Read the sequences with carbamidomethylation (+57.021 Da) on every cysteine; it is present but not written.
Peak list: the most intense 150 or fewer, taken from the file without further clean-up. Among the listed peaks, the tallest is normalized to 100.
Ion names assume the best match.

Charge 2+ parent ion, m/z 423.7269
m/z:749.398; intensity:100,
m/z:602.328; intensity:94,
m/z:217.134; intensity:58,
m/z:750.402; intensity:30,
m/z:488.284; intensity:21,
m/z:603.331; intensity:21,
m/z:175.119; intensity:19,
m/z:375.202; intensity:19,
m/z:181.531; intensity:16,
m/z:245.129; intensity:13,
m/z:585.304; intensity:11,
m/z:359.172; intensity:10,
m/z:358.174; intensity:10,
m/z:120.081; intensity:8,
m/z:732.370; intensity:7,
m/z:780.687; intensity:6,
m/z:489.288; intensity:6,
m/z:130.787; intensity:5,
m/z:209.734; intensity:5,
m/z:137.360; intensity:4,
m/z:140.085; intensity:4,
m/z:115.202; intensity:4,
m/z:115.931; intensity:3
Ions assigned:
ion	m/z
y6+	749.40
y5+	602.33
a2+	217.13
y6+ isotope	750.40
y4+	488.28
y5+ isotope	603.33
y1+	175.12
y3+	375.20
b2+	245.13
y5-NH3+	585.30
b3+	359.17
y3-NH3+	358.17
immonium F	120.08
y6-NH3+	732.37
y4+ isotope	489.29
Possible identities:
1. PFNLAER, 99%
Modified residues: none | Formula: C38H59N11O11 | Calculated monoisotopic mass: 845.4396 Da | Mass error: -0.4 ppm | Explained intensity: 90% | Cleavages seen: 5 of 6 | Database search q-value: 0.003 | Source protein: Kinesin-like protein KIF11 (KIF11, P52732) | Protein positions: 27-33 | Protein's organism: Homo sapiens | Observed mass: 845.439 Da | Order taken from the database: A5-E6

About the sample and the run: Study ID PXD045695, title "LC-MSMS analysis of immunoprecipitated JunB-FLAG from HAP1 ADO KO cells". The origin of the sample is Homo sapiens. The sample: strain: HAP1; material: cells; genotype: ADO knockout, transfected with JUNB-FLAG plasmid; health: chronic myelogenous leukemia derived cell line; treatment: non-targeting control siRNA; dose: 25 nM siRNA; medium: IMDM; extract: JUNB-FLAG immunoprecipitation (Flag-Trap), Arg-C digest. Precursors were fragmented using HCD; instrument: Orbitrap Eclipse.